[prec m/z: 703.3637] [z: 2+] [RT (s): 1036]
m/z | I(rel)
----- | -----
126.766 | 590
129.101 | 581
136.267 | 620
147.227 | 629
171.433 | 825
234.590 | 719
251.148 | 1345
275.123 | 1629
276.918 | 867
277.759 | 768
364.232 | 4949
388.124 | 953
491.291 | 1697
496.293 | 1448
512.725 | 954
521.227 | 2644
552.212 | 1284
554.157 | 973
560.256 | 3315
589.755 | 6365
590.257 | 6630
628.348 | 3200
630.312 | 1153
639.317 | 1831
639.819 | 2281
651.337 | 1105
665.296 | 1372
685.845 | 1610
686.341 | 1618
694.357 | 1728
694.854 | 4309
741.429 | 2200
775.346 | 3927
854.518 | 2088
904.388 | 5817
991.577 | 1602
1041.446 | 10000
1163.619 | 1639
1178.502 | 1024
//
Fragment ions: {"129.101": "y1-H2O", "364.232": "internal-HLL", "491.291": "y4", "496.293": "y8^2", "552.212": "b5", "628.348": "y5", "630.312": "b11^2", "665.296": "b6", "694.357": "parent-H2O^2", "694.854": "parent-NH3^2", "741.429": "y6", "854.518": "y7", "991.577": "y8", "1163.619": "y10"}
Best hit: NQGDHLLHSTRK
Confidence: secure
Chemical formula: C58H96N22O19 | Calculated monoisotopic mass: 1404.7222 Da | Precursor error: -6.7 ppm | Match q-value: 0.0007

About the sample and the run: Protease used: trypsin. Precursors were fragmented using HCD; instrument: Orbitrap Fusion Lumos.